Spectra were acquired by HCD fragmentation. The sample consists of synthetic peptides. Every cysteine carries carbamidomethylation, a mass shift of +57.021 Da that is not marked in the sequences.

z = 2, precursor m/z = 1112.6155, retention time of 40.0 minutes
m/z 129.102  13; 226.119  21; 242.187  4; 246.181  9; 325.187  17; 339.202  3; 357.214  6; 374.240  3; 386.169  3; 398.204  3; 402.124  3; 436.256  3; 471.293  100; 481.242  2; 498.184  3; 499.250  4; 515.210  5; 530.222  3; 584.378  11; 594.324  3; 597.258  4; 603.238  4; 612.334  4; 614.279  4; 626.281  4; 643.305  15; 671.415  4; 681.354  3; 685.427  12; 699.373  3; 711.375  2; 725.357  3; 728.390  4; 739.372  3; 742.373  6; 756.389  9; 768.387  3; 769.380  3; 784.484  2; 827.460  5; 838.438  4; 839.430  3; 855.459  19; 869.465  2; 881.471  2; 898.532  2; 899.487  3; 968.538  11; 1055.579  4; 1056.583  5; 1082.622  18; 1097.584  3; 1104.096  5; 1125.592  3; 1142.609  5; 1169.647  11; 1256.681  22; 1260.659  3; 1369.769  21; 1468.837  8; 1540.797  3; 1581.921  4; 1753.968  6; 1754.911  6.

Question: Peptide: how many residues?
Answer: Residue count: 21.

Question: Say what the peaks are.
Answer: 246.181 is y2, 374.240 is y3, 471.293 is y4, 584.378 is y5, 685.427 is y6, 784.484 is y7, 898.532 is y8, 1082.622 is y10, 1169.647 is y11, 1256.681 is y12, 1369.769 is y13, 1468.837 is y14, 1581.921 is y15, 242.187 is b2, 357.214 is b3, 643.305 is b6, 756.389 is b7, 855.459 is b8, 968.538 is b9, 1055.579 is b10, 1142.609 is b11, 129.102 is y1-H2O, 339.202 is b3-H2O, 626.281 is b6-NH3, 739.372 is b7-NH3, 838.438 is b8-NH3, 1125.592 is b11-NH3, 728.390 is a7, 827.460 is a8, 1104.096 is p-NH3²⁺, 226.119 is internal PQ, 325.187 is internal PQV, 386.169 is internal SPSN, 398.204 is internal PSNV, 402.124 is internal DNGD, 499.250 is internal PSNVT, 612.334 is internal PSNVTL

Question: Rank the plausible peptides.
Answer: IKDNGDLVLSSPSNVTLPQVK (prob. 0.99)